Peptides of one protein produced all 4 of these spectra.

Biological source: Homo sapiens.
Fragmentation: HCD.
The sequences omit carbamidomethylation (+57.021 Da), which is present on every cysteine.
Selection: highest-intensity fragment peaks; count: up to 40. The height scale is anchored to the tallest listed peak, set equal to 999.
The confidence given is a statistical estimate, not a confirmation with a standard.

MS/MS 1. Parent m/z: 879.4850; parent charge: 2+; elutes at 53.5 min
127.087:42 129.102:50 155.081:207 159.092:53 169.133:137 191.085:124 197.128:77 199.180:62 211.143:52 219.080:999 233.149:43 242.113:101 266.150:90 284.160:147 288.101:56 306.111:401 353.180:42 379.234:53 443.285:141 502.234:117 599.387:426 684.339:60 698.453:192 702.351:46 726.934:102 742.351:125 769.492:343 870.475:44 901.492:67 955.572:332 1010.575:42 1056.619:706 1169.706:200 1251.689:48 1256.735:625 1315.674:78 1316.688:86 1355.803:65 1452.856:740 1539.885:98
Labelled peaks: 155.081 = b2-CH4SO, 159.092 = W immonium, 169.133 = PV-CO internal, 191.085 = a2, 197.128 = PV internal, 211.143 = PL internal, 219.080 = b2, 233.149 = y2, 242.113 = b3-CH4SO, 266.150 = SPV-H2O internal, 284.160 = SPV internal, 288.101 = b3-H2O, 306.111 = b3, 443.285 = y4, 502.234 = b5, 599.387 = y5, 684.339 = b7-H2O, 698.453 = y6, 702.351 = b7, 726.934 = y13++, 769.492 = y7, 870.475 = precursor-H2O++, 955.572 = y8, 1056.619 = y9, 1169.706 = y10, 1251.689 = b12-CH4SO, 1256.735 = y11, 1315.674 = b12, 1316.688 = b12 isotope, 1355.803 = y12, 1452.856 = y13, 1539.885 = y14
Peptide call: M[+15.9949]ASPVSITWAVRPLTL [0.99]

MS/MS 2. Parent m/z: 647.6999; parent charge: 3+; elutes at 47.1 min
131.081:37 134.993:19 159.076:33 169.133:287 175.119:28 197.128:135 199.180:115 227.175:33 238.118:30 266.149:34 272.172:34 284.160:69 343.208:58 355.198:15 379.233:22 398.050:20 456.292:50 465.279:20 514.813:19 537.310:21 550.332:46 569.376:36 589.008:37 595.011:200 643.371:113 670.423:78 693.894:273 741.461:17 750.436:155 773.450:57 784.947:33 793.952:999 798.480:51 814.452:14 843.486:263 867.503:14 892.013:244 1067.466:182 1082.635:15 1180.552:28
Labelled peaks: 131.081 = a2, 159.076 = b2, 169.133 = PV-CO internal, 175.119 = y1, 197.128 = PV internal, 238.118 = b3-H2O, 266.149 = SPV-H2O internal, 284.160 = SPV internal, 355.198 = b4, 465.279 = y8++, 514.813 = y9++, 550.332 = y10++, 595.011 = y16+++, 643.371 = y11++, 693.894 = y12++, 750.436 = y13++, 773.450 = y7, 784.947 = y14-H2O++, 793.952 = y14++, 843.486 = y15++, 892.013 = y16++, 1082.635 = y10-NH3
Peptide call: ASPVSITWAVRPLTLSSR [0.99]

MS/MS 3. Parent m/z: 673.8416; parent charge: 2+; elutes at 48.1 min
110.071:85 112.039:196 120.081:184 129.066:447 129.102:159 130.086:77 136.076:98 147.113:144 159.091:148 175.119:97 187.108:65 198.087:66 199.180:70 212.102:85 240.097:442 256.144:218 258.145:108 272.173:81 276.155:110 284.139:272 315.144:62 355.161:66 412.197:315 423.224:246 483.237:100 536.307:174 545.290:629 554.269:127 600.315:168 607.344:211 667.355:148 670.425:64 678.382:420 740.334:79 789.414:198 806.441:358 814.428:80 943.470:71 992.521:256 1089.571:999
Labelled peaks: 120.081 = F immonium, 129.102 = y1-H2O, 130.086 = y1-NH3, 147.113 = y1, 159.091 = W immonium, 240.097 = b2-H2O, 256.144 = PW-CO internal, 258.145 = y2-H2O, 276.155 = y2, 284.139 = PW internal, 315.144 = WQ internal, 355.161 = b3, 412.197 = QPW internal, 423.224 = y3, 483.237 = PWQA internal, 536.307 = y4, 545.290 = y9++, 554.269 = PWQAA internal, 600.315 = y10-H2O++, 607.344 = y5, 667.355 = PWQAAL internal, 678.382 = y6, 740.334 = b6, 789.414 = y7-NH3, 806.441 = y7, 992.521 = y8, 1089.571 = y9
Peptide call: [+42.0106]-SQPWQAALFEK [0.99]

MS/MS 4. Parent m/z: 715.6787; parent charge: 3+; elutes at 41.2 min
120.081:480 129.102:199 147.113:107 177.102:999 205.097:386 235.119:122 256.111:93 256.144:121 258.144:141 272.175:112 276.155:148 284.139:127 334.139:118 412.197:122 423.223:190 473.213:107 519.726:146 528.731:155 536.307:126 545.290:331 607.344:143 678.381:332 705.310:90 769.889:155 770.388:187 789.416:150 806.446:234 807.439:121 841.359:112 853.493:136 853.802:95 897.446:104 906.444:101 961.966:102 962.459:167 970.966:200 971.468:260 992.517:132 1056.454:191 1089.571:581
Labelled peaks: 120.081 = F immonium, 129.102 = y1-H2O, 147.113 = y1, 235.119 = PH internal, 256.144 = PW-CO internal, 258.144 = y2-H2O, 276.155 = y2, 284.139 = PW internal, 412.197 = QPW internal, 423.223 = y3, 519.726 = b8-H2O++, 528.731 = b8++, 536.307 = y4, 545.290 = y9++, 607.344 = y5, 678.381 = y6, 769.889 = y13++, 770.388 = y13++ isotope, 789.416 = y7-NH3, 806.446 = y7, 841.359 = b6, 992.517 = y8, 1056.454 = b8, 1089.571 = y9
Peptide call: [+42.0106]-FECKPHSQPWQAALFEK [0.99]

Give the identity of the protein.
Kallikrein-11 (KLK11, Q9UBX7).

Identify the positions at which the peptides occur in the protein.
FECKPHSQPWQAALFEK (58-74), SQPWQAALFEK (64-74), MASPVSITWAVRPLTL (148-163), ASPVSITWAVRPLTLSSR (149-166).

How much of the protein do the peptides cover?
Of the 282 residues in the protein, the peptides cover 36, or 13%.